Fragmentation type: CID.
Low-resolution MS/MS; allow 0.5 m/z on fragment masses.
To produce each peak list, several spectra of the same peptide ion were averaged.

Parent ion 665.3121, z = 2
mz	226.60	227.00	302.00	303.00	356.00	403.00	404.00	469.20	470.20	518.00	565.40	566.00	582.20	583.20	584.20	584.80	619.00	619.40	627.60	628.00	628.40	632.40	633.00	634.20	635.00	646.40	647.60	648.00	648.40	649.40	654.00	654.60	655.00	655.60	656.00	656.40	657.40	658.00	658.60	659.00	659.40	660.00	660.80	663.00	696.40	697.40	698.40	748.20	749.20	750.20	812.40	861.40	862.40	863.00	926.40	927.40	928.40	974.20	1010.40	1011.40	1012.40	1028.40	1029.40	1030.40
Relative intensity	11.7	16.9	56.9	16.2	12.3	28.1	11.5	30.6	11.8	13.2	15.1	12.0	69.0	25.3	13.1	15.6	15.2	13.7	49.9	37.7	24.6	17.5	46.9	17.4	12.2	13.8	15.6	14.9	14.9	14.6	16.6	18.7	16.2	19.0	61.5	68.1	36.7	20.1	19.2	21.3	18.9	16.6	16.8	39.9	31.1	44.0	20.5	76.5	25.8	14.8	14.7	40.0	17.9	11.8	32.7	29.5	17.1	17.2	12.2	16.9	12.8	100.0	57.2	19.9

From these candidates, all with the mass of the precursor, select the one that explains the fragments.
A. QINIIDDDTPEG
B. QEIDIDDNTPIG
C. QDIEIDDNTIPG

It is A, QINIIDDDTPEG. In terms of matched b and y ions, the counts are 14 for A, 0 for B and 0 for C.

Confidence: 99%
Interpreted peaks: 302.00 [y3], 356.00 [b3], 403.00 [y4], 469.20 [b4], 470.20 [b4 M+1], 518.00 [y5], 565.40 [b5-NH3], 582.20 [b5], 583.20 [b5 M+1], 633.00 [y6], 656.40 [precursor-H2O++], 697.40 [b6], 698.40 [b6 M+1], 748.20 [y7], 749.20 [y7 M+1], 812.40 [b7], 861.40 [y8], 862.40 [y8 M+1], 974.20 [y9], 1010.40 [b9-H2O], 1011.40 [b9-NH3], 1012.40 [b9-NH3 M+1], 1028.40 [b9], 1029.40 [b9 M+1]